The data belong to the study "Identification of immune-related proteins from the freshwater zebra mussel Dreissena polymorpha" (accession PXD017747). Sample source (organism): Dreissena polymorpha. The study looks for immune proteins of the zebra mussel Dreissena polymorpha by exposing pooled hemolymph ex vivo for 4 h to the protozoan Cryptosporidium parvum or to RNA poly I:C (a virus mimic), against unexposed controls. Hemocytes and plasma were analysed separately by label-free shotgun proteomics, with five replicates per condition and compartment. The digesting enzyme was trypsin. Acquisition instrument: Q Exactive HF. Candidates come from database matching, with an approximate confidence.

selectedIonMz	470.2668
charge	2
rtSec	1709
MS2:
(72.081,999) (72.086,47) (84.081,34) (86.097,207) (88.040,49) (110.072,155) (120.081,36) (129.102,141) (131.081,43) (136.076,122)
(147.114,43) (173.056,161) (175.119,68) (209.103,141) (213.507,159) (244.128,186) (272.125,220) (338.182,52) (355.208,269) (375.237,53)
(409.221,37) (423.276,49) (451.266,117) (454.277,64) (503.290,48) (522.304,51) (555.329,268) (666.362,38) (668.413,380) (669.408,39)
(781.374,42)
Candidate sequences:
- DGVLTVHAK | 99%
Modifications: none
Calculated monoisotopic mass: 938.5185 Da
Bonds covered: 6 of 8
Protein match: SHSP domain-containing protein (DPMN_089062, A0A9D4KV85)
Annotated peaks: y1 at 147.114 | y3 at 355.208 | y4 at 454.277 | y5 at 555.329 | y6 at 668.413 | b2 at 173.056 | b3 at 272.125 | y1-H2O at 129.102 | y3-NH3 at 338.182 | y7-H2O^2 at 375.237 | a1 at 88.040 | a3 at 244.128 | internal HA at 209.103 | internal TVHA at 409.221 | internal LTVH at 451.266 | imm. V at 72.081 | imm. K-NH3 at 84.081 | imm. L/I at 86.097 | imm. H at 110.072